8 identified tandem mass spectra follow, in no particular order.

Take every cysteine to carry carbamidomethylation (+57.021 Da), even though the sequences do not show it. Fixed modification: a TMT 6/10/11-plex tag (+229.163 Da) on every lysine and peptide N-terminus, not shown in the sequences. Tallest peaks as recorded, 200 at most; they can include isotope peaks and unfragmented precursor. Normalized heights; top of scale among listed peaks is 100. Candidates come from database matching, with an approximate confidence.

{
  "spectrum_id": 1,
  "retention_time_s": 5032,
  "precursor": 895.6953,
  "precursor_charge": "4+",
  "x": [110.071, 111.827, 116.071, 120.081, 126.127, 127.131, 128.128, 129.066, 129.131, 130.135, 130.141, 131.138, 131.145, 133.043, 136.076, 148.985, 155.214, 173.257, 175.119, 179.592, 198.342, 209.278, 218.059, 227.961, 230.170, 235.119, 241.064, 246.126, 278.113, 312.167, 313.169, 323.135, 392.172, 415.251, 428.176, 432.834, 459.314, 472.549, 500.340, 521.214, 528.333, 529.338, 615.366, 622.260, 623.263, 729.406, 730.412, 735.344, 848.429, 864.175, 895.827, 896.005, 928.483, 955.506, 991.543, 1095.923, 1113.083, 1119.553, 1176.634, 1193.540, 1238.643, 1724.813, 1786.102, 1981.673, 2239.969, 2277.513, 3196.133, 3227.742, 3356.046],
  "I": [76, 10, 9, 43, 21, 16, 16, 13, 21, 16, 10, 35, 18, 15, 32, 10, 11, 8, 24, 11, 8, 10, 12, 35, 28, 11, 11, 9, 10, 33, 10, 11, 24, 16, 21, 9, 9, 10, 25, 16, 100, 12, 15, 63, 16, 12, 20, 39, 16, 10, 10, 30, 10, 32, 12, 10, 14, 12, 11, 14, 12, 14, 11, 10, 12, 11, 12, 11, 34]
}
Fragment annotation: 175.119 y1 +R, 392.172 y3 +GC, 521.214 y4 +E, 622.260 y5 +T, 735.344 y6 +I, 848.429 y7 +L, 1193.540 y11, 1724.813 y16, 415.251 b2 +QG, 528.333 b3 +L, 955.506 b7, 928.483 b14(2+), 500.340 a3, 129.066 internal-GA, 218.059 internal-GC, 235.119 internal-HP, 428.176 internal-PSQD, 110.071 imm H, 120.081 imm F, 133.043 imm C(cam), 136.076 imm Y, 230.170 cleaved tag, 126.127 reporter, 127.131 reporter, 128.128 reporter, 129.131 reporter, 130.135 reporter, 130.141 reporter, 131.138 reporter, 131.145 reporter, 529.338 b3 M+1, 623.263 y5 M+1
Best candidate: QGLPSQDLEFVQFHPTGIYGAGCLITEGCR (prob. 90%)
Protein match: Succinate dehydrogenase [ubiquinone] flavoprotein subunit, mitochondrial (SdhA, Q94523)

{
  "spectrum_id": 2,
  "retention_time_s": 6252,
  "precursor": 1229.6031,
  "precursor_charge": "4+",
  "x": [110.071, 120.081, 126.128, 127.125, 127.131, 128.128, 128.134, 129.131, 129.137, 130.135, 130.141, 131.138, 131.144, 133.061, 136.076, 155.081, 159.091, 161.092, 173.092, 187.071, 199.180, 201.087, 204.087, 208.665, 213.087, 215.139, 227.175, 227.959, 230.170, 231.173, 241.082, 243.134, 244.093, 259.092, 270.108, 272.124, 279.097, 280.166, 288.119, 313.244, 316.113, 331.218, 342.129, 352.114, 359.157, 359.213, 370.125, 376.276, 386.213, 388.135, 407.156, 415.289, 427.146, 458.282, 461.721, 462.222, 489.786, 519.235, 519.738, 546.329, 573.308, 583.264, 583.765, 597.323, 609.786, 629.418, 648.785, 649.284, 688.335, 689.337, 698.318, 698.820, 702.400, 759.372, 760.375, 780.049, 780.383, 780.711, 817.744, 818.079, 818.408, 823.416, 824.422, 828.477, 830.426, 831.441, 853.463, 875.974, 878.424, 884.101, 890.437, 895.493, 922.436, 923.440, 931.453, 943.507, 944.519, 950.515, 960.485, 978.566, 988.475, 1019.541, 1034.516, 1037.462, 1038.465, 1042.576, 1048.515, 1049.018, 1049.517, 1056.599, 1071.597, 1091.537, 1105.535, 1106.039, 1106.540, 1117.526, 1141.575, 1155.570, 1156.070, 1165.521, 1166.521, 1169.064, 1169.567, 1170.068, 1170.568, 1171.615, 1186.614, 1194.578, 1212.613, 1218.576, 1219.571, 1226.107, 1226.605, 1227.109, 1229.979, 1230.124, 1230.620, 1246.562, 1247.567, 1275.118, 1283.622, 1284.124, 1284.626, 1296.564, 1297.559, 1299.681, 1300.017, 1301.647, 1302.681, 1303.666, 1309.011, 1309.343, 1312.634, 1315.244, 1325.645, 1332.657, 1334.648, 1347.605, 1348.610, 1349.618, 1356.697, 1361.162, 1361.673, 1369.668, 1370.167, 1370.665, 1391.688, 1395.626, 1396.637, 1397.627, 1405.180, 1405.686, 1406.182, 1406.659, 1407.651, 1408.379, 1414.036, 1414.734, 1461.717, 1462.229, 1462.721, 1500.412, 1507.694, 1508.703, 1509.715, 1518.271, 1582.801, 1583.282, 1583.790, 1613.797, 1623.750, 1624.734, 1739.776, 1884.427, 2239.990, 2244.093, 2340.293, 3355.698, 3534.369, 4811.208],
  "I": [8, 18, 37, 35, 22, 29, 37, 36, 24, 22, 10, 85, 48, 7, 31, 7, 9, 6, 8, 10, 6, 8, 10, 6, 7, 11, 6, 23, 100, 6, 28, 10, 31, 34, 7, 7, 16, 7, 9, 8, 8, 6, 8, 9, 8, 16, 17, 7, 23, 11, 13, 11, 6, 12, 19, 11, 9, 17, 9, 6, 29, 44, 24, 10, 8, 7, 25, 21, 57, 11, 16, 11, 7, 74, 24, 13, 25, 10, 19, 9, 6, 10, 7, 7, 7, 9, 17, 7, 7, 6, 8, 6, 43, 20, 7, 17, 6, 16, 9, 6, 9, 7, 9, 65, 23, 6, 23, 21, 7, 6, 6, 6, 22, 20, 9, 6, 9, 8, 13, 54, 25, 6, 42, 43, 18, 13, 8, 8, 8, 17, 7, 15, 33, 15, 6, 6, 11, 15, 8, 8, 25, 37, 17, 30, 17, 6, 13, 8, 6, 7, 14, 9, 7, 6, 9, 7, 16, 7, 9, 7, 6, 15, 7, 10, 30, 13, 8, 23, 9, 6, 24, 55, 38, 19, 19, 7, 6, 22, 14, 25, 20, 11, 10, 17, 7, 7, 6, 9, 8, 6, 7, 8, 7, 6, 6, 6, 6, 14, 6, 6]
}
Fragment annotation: 161.092 y2 +AA, 1406.659 y11, 1507.694 y12 +T, 359.213 b1 +E, 458.282 b2 +V, 573.308 b3 +D, 688.335 b4 +D, 759.372 b5 +A, 922.436 b6 +Y, 1037.462 b7 +D, 1165.521 b8 +Q, 1296.564 b9 +M, 1395.626 b10 +V, 1508.703 b11 +I, 1623.750 b12 +D, 1048.515 b14(2+) +DK, 1105.535 b15(2+) +N, 1169.567 b16(2+) +Q, 1226.107 b17(2+) +I, 1283.622 b18(2+) +D, 1369.668 b20(2+) +TA, 1405.180 b21(2+) +A, 1461.717 b22(2+) +L, 1518.271 b23(2+) +I, 1582.801 b24(2+) +E, 272.124 y3-H2O, 988.475 y16-H2O(2+), 1275.118 b18-NH3(2+), 1361.162 b20-NH3(2+), 331.218 a1, 270.108 internal-DTA-H2O, 288.119 internal-DTA, 316.113 internal-GEE, 359.157 internal-DTAA, 370.125 internal-EEE-H2O, 388.135 internal-EEE, 407.156 internal-YDQ, 629.418 internal-LTGK, 136.076 imm Y, 230.170 cleaved tag, 126.128 reporter, 127.125 reporter, 127.131 reporter, 128.128 reporter, 128.134 reporter, 129.131 reporter, 129.137 reporter, 130.135 reporter, 130.141 reporter, 131.138 reporter, 131.144 reporter, 231.173 cleaved tag M+1, 689.337 b4 M+1, 760.375 b5 M+1, 923.440 b6 M+1, 1038.465 b7 M+1, 1049.018 b14(2+) M+1, 1049.517 b14(2+) M+2, 1106.039 b15(2+) M+1, 1106.540 b15(2+) M+2, 1166.521 b8 M+1, 1170.068 b16(2+) M+1, 1170.568 b16(2+) M+2, 1226.605 b17(2+) M+1, 1227.109 b17(2+) M+2, 1284.124 b18(2+) M+1, 1284.626 b18(2+) M+2, 1297.559 b9 M+1, 1361.673 b20-NH3(2+) M+1, 1370.167 b20(2+) M+1, 1370.665 b20(2+) M+2, 1396.637 b10 M+1, 1405.686 b21(2+) M+1, 1406.182 b21(2+) M+2, 1407.651 y11 M+1, 1462.229 b22(2+) M+1, 1462.721 b22(2+) M+2, 1509.715 b11 M+1
Best candidate: EVDDAYDQMVIDDKNQIDTAALIEMLTGKGEEEEEEAA (prob. 99%)

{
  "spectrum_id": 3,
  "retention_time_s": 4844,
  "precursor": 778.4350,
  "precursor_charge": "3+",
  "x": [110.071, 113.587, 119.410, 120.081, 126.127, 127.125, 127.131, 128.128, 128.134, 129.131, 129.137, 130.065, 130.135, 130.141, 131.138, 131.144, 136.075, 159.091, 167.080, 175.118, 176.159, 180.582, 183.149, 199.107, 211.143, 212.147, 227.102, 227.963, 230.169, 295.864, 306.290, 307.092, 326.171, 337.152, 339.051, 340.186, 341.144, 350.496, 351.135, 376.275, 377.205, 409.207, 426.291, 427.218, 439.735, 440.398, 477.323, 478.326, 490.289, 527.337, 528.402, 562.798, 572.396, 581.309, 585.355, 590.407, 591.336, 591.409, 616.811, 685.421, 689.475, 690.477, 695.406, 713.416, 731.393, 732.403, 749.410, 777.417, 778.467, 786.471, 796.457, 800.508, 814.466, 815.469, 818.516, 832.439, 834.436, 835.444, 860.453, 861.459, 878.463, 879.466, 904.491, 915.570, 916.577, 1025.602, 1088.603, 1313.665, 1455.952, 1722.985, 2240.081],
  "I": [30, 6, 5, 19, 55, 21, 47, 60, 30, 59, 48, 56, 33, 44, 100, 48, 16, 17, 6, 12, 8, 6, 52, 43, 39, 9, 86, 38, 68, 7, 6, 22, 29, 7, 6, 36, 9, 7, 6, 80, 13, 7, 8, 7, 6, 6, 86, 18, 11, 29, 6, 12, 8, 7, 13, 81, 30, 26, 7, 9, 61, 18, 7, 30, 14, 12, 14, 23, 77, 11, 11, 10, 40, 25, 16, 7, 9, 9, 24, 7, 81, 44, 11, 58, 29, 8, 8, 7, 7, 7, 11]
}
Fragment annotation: 376.275 y1 +K, 477.323 y2 +T, 590.407 y3 +L, 689.475 y4 +V, 818.516 y5 +E, 915.570 y6 +P, 377.205 b1 +M[Oxidation], 490.289 b2 +L, 591.336 b3 +T, 878.463 b5 +WT, 1088.603 b7 +PL, 572.396 y3-H2O, 800.508 y5-H2O, 426.291 b2-CH4SO, 527.337 b3-CH4SO, 713.416 b4-CH4SO, 814.466 b5-CH4SO, 860.453 b5-H2O, 326.171 internal-PEV, 340.186 internal-PLE, 341.144 internal-NPE, 427.218 internal-PLES, 159.091 imm W, 230.169 cleaved tag, 126.127 reporter, 127.125 reporter, 127.131 reporter, 128.128 reporter, 128.134 reporter, 129.131 reporter, 129.137 reporter, 130.135 reporter, 130.141 reporter, 131.138 reporter, 131.144 reporter, 478.326 y2 M+1, 591.409 y3 M+1, 690.477 y4 M+1, 815.469 b5-CH4SO M+1, 861.459 b5-H2O M+1, 879.466 b5 M+1, 916.577 y6 M+1
Best candidate: M[Oxidation]LTWTPLESNPEVLTK (prob. 99%)
Protein match: Ubiquitin carboxyl-terminal hydrolase (Uch, P35122)

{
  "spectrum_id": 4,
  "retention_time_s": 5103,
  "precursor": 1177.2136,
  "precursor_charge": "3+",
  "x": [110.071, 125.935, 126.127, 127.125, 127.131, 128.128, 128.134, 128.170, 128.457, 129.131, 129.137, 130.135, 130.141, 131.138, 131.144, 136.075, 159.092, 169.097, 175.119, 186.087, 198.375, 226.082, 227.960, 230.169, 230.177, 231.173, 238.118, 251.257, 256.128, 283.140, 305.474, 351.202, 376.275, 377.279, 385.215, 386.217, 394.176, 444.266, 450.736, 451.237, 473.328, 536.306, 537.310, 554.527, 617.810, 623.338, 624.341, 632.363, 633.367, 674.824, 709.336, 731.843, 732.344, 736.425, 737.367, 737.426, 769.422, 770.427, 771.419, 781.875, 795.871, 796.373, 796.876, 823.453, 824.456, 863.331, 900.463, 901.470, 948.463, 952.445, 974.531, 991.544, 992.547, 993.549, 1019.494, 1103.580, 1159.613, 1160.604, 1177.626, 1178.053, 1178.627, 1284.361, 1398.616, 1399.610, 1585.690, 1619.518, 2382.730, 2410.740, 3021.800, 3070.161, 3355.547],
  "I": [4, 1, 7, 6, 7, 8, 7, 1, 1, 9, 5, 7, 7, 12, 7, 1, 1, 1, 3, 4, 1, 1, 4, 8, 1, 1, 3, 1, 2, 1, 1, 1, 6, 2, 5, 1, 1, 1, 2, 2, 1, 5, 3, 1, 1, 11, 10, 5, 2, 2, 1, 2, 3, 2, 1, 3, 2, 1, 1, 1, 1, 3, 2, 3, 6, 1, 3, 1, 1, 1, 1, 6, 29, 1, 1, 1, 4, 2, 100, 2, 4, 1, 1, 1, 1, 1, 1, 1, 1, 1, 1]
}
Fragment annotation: 175.119 y1 +R, 952.445 y8, 1398.616 y12, 632.363 b4, 769.422 b5 +H, 385.215 b5(2+), 900.463 b6 +M, 450.736 b6(2+), 674.824 b9(2+) +WFD, 731.843 b10(2+) +N, 795.871 b11(2+) +Q, 110.071 imm H, 136.075 imm Y, 159.092 imm W, 230.169 cleaved tag, 126.127 reporter, 127.125 reporter, 127.131 reporter, 128.128 reporter, 128.134 reporter, 129.131 reporter, 129.137 reporter, 130.135 reporter, 130.141 reporter, 131.138 reporter, 131.144 reporter, 231.173 cleaved tag M+1, 451.237 b6(2+) M+1, 633.367 b4 M+1, 732.344 b10(2+) M+1, 770.427 b5 M+1, 901.470 b6 M+1, 1399.610 y12 M+1
Best candidate: MTVAHMWFDNQIIEADTTEDQSGVQYDR (prob. 90%)

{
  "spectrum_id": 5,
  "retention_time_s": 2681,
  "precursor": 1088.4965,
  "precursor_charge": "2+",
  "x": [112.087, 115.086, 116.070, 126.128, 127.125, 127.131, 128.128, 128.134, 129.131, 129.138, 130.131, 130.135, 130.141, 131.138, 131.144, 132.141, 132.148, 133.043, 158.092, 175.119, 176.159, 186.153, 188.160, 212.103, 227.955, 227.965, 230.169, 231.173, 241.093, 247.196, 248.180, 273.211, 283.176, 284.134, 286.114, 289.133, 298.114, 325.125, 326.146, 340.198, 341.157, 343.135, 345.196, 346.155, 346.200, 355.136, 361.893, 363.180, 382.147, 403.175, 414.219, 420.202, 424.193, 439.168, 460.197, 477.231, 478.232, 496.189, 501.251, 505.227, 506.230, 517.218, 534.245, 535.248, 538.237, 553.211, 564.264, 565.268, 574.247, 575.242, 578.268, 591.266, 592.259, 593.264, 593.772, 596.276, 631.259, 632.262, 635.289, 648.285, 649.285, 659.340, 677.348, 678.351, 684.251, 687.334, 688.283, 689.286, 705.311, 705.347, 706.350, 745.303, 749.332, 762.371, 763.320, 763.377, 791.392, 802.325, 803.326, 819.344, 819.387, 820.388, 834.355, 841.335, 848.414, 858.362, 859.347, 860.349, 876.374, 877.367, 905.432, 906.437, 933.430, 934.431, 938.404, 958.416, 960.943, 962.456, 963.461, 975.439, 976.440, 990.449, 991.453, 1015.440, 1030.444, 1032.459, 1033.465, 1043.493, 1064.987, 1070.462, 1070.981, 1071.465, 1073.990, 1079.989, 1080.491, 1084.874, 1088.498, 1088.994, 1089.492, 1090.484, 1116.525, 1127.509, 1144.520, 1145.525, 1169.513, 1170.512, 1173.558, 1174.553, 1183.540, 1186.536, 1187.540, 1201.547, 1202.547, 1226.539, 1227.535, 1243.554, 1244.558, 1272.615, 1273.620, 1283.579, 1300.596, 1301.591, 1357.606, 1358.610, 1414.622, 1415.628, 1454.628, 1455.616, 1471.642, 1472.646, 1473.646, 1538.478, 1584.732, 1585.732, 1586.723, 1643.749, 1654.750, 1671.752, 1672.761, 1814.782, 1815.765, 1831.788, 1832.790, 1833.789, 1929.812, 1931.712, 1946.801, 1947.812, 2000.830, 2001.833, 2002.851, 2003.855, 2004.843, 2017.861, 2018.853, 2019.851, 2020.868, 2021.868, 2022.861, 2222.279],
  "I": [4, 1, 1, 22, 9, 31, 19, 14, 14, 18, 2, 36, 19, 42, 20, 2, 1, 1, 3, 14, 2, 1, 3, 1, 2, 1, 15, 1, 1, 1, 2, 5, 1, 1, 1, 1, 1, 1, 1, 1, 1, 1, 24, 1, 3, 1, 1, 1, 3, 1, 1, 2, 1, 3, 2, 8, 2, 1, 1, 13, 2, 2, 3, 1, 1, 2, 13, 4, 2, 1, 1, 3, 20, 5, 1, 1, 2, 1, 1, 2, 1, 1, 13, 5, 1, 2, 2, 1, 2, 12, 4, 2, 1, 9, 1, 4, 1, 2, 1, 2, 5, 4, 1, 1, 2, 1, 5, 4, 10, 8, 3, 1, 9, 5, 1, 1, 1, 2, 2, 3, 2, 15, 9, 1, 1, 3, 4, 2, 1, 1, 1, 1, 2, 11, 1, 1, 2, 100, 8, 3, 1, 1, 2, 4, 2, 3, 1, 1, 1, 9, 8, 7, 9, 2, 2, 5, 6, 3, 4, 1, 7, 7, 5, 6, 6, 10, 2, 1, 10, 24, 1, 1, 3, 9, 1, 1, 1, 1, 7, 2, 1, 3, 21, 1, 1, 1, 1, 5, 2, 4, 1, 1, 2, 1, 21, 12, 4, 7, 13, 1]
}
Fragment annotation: 175.119 y1 +R, 363.180 y3 +GM, 420.202 y4 +G, 534.245 y6 +GG, 591.266 y7 +G, 648.285 y8 +G, 705.311 y9 +G, 819.344 y11 +GG, 876.374 y12 +G, 975.439 y13 +V, 1032.459 y14 +G, 1186.536 y16 +PG, 1243.554 y17 +G, 1357.606 y19 +GG, 1414.622 y20 +G, 1471.642 y21 +G, 1584.732 y22 +L, 1671.752 y23 +S, 1831.788 y24 +C, 345.196 b1 +D, 505.227 b2 +C, 592.259 b3 +S, 705.347 b4 +L, 762.371 b5 +G, 819.387 b6 +G, 933.430 b8 +GG, 990.449 b9 +G, 1144.520 b11 +PG, 1201.547 b12 +G, 1300.596 b13 +V, 1585.732 b18, 158.092 y1-NH3, 289.133 y2-NH3, 346.155 y3-NH3, 403.175 y4-NH3, 460.197 y5-NH3, 517.218 y6-NH3, 631.259 y8-NH3, 688.283 y9-NH3, 745.303 y10-NH3, 802.325 y11-NH3, 859.347 y12-NH3, 958.416 y13-NH3, 1015.440 y14-NH3, 1169.513 y16-NH3, 1226.539 y17-NH3, 1454.628 y21-NH3, 1654.750 y23-NH3, 1814.782 y24-NH3, 574.247 b3-H2O, 687.334 b4-H2O, 1183.540 b12-H2O, 564.264 a3, 677.348 a4, 791.392 a6, 905.432 a8, 962.456 a9, 1116.525 a11, 1173.558 a12, 1272.615 a13, 1079.989 p-NH3(2+), 1088.498 p(2+), 212.103 internal-GGP, 112.087 imm R-NH3, 133.043 imm C(cam), 230.169 cleaved tag, 126.128 reporter, 127.125 reporter, 127.131 reporter, 128.128 reporter, 128.134 reporter, 129.131 reporter, 129.138 reporter, 130.131 reporter, 130.135 reporter, 130.141 reporter, 131.138 reporter, 131.144 reporter, 132.141 reporter M+1, 132.148 reporter M+1, 231.173 cleaved tag M+1, 346.200 b1 M+1, 506.230 b2 M+1, 535.248 y6 M+1, 565.268 a3 M+1, 593.264 b3 M+1, 632.262 y8-NH3 M+1, 649.285 y8 M+1, 678.351 a4 M+1, 689.286 y9-NH3 M+1, 706.350 b4 M+1, 763.377 b5 M+1, 803.326 y11-NH3 M+1, 820.388 b6 M+1, 860.349 y12-NH3 M+1, 906.437 a8 M+1, 934.431 b8 M+1, 963.461 a9 M+1, 976.440 y13 M+1, 991.453 b9 M+1, 1033.465 y14 M+1, 1080.491 p-NH3(2+) M+1, 1170.512 y16-NH3 M+1, 1187.540 y16 M+1, 1202.547 b12 M+1, 1227.535 y17-NH3 M+1, 1244.558 y17 M+1, 1273.620 a13 M+1, 1301.591 b13 M+1, 1358.610 y19 M+1, 1586.723 b18 M+1
Best candidate: DCSLGGGGGPGGVGGGGGGGGGGMR (prob. 99%)
Protein match: CCHC-type zinc finger nucleic acid binding protein (CNBP, Q8T8R1)

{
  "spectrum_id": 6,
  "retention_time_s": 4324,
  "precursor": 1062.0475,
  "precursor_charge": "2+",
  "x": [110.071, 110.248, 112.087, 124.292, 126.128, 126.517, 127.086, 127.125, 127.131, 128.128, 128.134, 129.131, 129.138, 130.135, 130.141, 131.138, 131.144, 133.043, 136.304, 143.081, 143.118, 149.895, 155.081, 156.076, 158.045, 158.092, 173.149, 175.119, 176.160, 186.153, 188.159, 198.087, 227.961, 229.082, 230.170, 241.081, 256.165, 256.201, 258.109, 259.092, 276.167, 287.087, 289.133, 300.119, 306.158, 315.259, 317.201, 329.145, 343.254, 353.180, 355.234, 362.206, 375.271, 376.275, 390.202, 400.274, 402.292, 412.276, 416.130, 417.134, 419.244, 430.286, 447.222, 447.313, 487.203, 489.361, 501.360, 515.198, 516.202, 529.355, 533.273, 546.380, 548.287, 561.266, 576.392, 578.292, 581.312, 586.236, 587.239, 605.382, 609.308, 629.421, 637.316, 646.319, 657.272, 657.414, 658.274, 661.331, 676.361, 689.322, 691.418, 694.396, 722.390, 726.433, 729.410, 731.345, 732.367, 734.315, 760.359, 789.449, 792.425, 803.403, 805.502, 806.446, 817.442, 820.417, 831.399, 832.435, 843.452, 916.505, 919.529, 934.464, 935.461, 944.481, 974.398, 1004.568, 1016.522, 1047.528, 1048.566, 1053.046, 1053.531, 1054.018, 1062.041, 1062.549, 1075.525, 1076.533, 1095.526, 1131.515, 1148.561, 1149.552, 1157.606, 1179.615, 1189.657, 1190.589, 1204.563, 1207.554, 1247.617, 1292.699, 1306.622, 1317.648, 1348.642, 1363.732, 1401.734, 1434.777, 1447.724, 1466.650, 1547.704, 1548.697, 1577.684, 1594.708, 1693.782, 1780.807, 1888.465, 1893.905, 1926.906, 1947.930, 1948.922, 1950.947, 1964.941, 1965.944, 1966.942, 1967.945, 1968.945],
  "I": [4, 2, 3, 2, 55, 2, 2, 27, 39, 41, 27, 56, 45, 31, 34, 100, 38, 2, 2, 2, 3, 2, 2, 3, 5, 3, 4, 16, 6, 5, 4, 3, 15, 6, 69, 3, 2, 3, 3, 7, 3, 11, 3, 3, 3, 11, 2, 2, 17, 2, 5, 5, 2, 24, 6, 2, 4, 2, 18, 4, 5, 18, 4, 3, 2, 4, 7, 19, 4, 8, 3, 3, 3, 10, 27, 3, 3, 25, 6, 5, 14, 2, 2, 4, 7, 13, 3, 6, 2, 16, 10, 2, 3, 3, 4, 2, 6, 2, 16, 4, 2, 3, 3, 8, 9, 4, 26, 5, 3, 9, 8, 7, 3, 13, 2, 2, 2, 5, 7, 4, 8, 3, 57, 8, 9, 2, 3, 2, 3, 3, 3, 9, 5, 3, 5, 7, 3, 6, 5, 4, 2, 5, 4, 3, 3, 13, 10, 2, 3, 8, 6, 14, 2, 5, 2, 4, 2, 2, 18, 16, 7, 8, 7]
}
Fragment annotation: 376.275 y1 +K, 489.361 y2 +L, 576.392 y3 +S, 691.418 y4 +D, 806.446 y5 +D, 919.529 y6 +L, 1048.566 y7 +E, 1179.615 y8 +M, 1292.699 y9 +L, 1363.732 y10 +A, 1434.777 y11 +A, 390.202 b1 +C, 447.222 b2 +G, 561.266 b3 +N, 689.322 b4 +Q, 760.359 b5 +A, 831.399 b6 +A, 944.481 b7 +L, 1075.525 b8 +M, 1204.563 b9 +E, 1317.648 b10 +L, 1547.704 b12 +DD, 362.206 a1, 533.273 a3, 661.331 a4, 732.367 a5, 803.403 a6, 1047.528 a8, 1053.046 p-H2O(2+), 1053.531 p-NH3(2+), 1062.041 p(2+), 256.165 internal-AAL, 133.043 imm C(cam), 230.170 cleaved tag, 126.128 reporter, 127.125 reporter, 127.131 reporter, 128.128 reporter, 128.134 reporter, 129.131 reporter, 129.138 reporter, 130.135 reporter, 130.141 reporter, 131.138 reporter, 131.144 reporter, 1062.549 p(2+) M+1, 1076.533 b8 M+1, 1548.697 b12 M+1
Best candidate: CGNQAALMELDDSLK (prob. 99%)
Protein match: Serine/threonine-protein phosphatase PP2A (mts, P23696)

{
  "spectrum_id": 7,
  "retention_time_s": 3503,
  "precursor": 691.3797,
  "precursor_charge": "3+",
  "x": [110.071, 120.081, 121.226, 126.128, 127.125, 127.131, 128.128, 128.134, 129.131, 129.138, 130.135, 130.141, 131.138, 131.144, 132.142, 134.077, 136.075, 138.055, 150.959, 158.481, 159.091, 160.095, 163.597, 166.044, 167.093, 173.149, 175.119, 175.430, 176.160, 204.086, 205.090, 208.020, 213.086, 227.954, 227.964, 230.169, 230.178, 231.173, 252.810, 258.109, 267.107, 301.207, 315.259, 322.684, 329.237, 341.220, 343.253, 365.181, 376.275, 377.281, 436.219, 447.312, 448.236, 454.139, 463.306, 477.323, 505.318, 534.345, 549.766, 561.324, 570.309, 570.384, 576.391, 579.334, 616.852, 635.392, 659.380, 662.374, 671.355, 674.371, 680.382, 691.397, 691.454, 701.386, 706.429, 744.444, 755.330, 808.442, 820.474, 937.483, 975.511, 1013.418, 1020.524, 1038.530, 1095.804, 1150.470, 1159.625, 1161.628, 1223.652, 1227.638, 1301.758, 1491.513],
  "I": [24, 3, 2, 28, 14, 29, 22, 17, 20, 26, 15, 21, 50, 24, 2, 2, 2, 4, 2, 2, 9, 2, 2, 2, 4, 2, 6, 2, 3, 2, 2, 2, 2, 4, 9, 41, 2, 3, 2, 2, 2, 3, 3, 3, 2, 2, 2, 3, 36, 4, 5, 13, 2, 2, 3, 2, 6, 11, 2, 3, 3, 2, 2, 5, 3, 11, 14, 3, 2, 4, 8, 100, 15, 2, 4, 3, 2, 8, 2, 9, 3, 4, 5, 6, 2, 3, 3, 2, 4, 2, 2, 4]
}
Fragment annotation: 376.275 y1 +K, 447.312 y2 +A, 534.345 y3 +S, 635.392 y4 +T, 706.429 y5 +A, 820.474 y6 +N, 579.334 b3 +TFT, 680.382 b4 +T, 808.442 b5 +Q, 937.483 b6 +E, 1038.530 b7 +T, 561.324 b3-H2O, 662.374 b4-H2O, 1020.524 b7-H2O, 120.081 imm F, 230.169 cleaved tag, 126.128 reporter, 127.125 reporter, 127.131 reporter, 128.128 reporter, 128.134 reporter, 129.131 reporter, 129.138 reporter, 130.135 reporter, 130.141 reporter, 131.138 reporter, 131.144 reporter, 132.142 reporter M+1, 231.173 cleaved tag M+1, 377.281 y1 M+1
Best candidate: TFTTQETITNATSAK (prob. 99%)
Protein match: Glucose-6-phosphate isomerase (Pgi, P52029)

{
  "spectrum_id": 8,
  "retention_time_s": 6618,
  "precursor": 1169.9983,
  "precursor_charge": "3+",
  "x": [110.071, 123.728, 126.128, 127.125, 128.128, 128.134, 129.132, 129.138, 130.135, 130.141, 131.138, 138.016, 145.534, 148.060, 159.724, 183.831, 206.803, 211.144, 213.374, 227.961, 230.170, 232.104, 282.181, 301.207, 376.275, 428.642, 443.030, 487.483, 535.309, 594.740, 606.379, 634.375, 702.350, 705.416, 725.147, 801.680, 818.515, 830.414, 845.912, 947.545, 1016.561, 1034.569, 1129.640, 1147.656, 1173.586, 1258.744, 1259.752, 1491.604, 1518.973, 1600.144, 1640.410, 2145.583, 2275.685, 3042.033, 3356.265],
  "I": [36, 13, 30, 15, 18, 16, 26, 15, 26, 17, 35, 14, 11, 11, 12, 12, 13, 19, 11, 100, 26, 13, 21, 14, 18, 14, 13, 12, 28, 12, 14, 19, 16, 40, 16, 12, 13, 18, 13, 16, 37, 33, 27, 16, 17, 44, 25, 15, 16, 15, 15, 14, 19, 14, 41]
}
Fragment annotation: 376.275 y1 +K, 818.515 y5, 1258.744 y9, 301.207 b1 +A, 535.309 b3 +FS, 634.375 b4 +V, 705.416 b5 +A, 947.545 b7 +LE, 1034.569 b8 +S, 1147.656 b9 +I, 1016.561 b8-H2O, 1129.640 b9-H2O, 606.379 a4, 282.181 internal-PLA, 110.071 imm H, 230.170 cleaved tag, 126.128 reporter, 127.125 reporter, 128.128 reporter, 128.134 reporter, 129.132 reporter, 129.138 reporter, 130.135 reporter, 130.141 reporter, 131.138 reporter, 1259.752 y9 M+1
Best candidate: AFSVALESIPLALAENSGLHPIETLSELK (prob. 90%)

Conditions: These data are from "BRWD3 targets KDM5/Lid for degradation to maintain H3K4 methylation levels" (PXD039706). Origin (species): Drosophila melanogaster. Sample details: material: embryos; time: 18-24 h after egg laying; extract: anti-HA immunoprecipitation; mixed conditions: BRWD3-HA IP and Oregon-R control IP, 3 replicates each. The proteins had been digested by trypsin. Acquisition details: instrument Orbitrap Fusion, fragmentation HCD.